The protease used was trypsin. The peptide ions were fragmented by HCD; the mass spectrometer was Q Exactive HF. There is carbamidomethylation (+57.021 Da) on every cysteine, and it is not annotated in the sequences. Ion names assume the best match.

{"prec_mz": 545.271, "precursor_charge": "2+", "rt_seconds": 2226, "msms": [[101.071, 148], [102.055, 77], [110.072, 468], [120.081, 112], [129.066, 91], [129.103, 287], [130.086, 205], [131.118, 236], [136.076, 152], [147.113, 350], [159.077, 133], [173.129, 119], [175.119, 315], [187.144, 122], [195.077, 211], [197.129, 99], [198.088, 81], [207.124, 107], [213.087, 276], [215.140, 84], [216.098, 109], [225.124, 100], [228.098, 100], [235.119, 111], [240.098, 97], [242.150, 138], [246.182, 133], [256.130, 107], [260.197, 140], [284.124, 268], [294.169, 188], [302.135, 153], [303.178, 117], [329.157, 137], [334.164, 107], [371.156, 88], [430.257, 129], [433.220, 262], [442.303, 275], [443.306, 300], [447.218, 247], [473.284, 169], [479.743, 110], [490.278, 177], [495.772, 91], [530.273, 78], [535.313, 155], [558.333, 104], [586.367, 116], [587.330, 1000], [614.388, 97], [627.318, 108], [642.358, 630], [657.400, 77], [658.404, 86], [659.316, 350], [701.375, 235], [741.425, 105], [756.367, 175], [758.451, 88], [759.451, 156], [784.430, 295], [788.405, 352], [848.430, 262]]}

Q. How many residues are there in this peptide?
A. The peptide has 10 residues.

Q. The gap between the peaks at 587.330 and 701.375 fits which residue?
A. The peaks are 114.045 apart, matching asparagine (N) with residue mass 114.043.

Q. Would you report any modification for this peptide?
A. Yes, the peptide is modified: acetylation on the N-terminus.

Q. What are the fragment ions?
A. 175.119 y1; 490.278 y4; 587.330 y5; 294.169 y5++; 701.375 y6; 788.405 y7; 302.135 b3; 213.087 b2-H2O; 284.124 b3-H2O; 371.156 b4-H2O; 120.081 imm F

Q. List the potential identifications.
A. [Acetyl]-TSASNPPAFR
Assignment confidence: very high
Looks chimeric with: RFPEEPHVPLEQR, 3+, precursor 545.29. Ions: 303.178 y2; 530.273 b4; 642.358 y5; 659.316 b5; 741.425 y6; 756.367 b6